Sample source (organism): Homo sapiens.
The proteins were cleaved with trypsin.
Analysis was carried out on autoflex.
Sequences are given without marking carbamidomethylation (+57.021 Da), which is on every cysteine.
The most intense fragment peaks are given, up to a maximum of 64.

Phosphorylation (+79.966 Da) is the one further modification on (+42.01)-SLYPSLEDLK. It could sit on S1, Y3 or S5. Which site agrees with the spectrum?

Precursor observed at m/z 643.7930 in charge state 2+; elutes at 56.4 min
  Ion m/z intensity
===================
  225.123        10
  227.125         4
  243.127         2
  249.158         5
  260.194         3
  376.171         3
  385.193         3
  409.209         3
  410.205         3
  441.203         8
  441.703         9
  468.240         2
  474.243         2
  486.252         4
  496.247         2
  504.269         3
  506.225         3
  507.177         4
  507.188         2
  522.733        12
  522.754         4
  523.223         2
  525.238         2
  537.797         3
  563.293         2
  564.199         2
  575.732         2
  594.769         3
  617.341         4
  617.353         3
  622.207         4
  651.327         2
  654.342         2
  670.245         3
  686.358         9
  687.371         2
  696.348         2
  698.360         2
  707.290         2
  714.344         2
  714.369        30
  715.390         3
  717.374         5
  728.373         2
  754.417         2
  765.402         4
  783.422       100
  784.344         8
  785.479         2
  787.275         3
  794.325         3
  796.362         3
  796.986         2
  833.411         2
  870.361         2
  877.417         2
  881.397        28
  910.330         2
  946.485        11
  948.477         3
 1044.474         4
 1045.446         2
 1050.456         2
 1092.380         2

Agreement with y_7++ at 441.203, y_6 at 784.344 and y_7 at 881.397 is found for S5 but not for Y3. S5 fits y_8++ at 522.733, y_6 at 784.344 and y_7 at 881.397; the alternative, S1, fails to. The answer is S5, corresponding to (+42.01)-SLYPS(+79.97)LEDLK.

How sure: 0.99
Explained peaks:
m/z 225.123: b_2-H2O
m/z 260.194: y_2
m/z 441.203: y_7++
m/z 486.252: y_4-H2O
m/z 504.269: y_4
m/z 522.733: y_8++
m/z 617.353: y_5
m/z 622.207: int(PS(+79.97)LED)
m/z 670.245: b_5
m/z 783.422: y_7-H3PO4
m/z 784.344: y_6
m/z 881.397: y_7
m/z 946.485: y_8-H3PO4
m/z 1044.474: y_8